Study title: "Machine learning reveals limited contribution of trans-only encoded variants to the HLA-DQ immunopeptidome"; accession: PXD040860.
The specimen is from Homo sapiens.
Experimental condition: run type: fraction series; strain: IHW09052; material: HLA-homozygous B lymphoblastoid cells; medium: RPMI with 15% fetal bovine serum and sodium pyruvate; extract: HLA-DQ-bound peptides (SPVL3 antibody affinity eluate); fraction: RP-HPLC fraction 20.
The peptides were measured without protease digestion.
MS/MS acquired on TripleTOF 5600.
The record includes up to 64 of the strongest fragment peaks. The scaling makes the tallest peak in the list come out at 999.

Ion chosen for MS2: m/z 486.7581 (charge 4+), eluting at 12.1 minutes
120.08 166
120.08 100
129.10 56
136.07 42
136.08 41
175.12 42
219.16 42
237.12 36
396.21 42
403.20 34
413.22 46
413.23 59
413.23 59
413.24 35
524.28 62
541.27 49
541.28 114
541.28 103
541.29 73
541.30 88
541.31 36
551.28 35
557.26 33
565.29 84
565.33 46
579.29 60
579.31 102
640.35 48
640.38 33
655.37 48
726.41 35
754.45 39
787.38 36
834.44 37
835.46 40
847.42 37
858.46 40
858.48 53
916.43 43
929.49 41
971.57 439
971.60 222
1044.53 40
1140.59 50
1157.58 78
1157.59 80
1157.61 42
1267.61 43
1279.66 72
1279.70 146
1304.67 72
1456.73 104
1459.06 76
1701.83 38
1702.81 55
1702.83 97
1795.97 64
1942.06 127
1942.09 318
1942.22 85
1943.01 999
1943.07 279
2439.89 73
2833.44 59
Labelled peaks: 413.23 (y3 +THR) | 541.28 (y4 +Q) | 640.35 (y5 +V) | 858.46 (y7 +AF) | 929.49 (y8 +A) | 1702.83 (y15) | 1157.59 (b11) | 579.31 (b11++) | 1304.67 (b12 +F) | 834.44 (b8-H2O) | 120.08 (immonium F) | 136.07 (immonium Y)
Plausible peptides:
1. IKADHVSTYAAFVQTHR	90%
Modified residues: none | Elemental formula: C87H134N26O25 | Mass error: +1.0 ppm | Bonds covered: 7 of 16 | Protein: HLA class II histocompatibility antigen, DP alpha 1 chain (HLA-DPA1, P20036) | Residues: 32-48 | Residues the ladder does not order: I1-K2, A3-Y9, T15-R17